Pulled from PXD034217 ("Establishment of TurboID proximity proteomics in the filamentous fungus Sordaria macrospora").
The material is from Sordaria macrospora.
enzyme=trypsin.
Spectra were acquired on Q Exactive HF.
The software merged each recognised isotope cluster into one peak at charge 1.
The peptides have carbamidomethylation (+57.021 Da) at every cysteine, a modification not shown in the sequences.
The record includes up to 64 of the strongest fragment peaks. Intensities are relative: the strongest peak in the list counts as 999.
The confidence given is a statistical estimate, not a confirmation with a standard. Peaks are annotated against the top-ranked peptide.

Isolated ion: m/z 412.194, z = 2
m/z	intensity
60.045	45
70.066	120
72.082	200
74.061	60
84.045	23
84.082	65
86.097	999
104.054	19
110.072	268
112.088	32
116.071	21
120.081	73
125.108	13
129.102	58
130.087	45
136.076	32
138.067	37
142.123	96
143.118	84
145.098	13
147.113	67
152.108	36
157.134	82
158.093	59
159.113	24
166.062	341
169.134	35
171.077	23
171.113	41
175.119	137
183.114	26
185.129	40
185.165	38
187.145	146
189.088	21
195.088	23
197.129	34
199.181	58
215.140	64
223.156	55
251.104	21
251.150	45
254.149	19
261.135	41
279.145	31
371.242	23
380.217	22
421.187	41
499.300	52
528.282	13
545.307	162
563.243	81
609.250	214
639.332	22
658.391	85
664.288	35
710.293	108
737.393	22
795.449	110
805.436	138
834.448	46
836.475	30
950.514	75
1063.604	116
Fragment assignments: y1 +R 175.119; y3 +S(fo)M 421.187; y5 +GM 609.250; y6 +T 710.293; b2 +LT 215.140; y1-NH3 158.093; b2-H2O 197.129; b3-H2O 254.149; a2 187.145; Imm-T 74.061; Imm-L/I 86.097; Imm-M 104.054; Imm-R-NH3 112.088
Peptide matches:
#1 LTGMS(fo)MR (prob. 90%)
PTMs: formylation on S5; Share of listed intensity explained: 37%; Cleavages seen: 4 of 6; Measured neutral mass: 822.373 Da